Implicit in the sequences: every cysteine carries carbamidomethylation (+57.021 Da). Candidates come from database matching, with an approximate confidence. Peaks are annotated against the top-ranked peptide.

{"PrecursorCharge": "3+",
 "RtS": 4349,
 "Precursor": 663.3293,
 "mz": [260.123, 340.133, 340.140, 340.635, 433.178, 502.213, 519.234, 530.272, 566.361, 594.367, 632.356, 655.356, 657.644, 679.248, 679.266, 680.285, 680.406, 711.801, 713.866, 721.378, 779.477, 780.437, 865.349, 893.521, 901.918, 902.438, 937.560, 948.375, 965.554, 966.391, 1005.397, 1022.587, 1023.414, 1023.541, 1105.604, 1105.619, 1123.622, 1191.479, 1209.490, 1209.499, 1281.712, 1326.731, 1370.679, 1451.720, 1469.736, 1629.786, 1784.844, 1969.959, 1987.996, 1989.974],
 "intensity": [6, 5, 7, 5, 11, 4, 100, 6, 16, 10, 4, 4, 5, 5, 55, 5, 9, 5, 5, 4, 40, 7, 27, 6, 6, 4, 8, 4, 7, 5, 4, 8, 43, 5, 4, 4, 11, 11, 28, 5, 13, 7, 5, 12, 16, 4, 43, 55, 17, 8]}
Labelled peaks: 260.123 is y4^2+, 340.133 is y5^2+, 433.178 is y6^2+, 502.213 is y4-NH3, 519.234 is y4, 566.361 is b6, 655.356 is b12^2+, 657.644 is prec-NH3^3+, 679.266 is y5, 680.406 is b7, 711.801 is y11^2+, 779.477 is b8, 865.349 is y6, 901.918 is y15^2+, 937.560 is a9, 948.375 is y7-H2O, 965.554 is b9, 966.391 is y7, 1005.397 is y8-H2O, 1022.587 is b10, 1023.414 is y8, 1105.619 is b11-H2O, 1123.622 is b11, 1191.479 is y9-H2O, 1209.490 is y9, 1451.720 is b13-H2O, 1469.736 is b13, 1784.844 is y15-H2O
Call: GKPALVNVWGTWCPSCR [firm, 99%]
Mods: only the fixed ones; Calculated mass: 1986.9557 Da; Precursor error: +5.2 ppm; Matched intensity: 72%; Backbone bonds with an ion: 9 of 16; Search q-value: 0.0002; Order not shown by the fragments: G1-K2, P3-V6, P14-R17

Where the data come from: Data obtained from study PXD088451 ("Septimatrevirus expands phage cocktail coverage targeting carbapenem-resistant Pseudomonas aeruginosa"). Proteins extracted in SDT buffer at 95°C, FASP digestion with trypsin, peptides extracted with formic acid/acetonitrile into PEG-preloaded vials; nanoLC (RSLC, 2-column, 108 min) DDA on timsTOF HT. Digestion of the proteins employed trypsin. Run on timsTOF HT.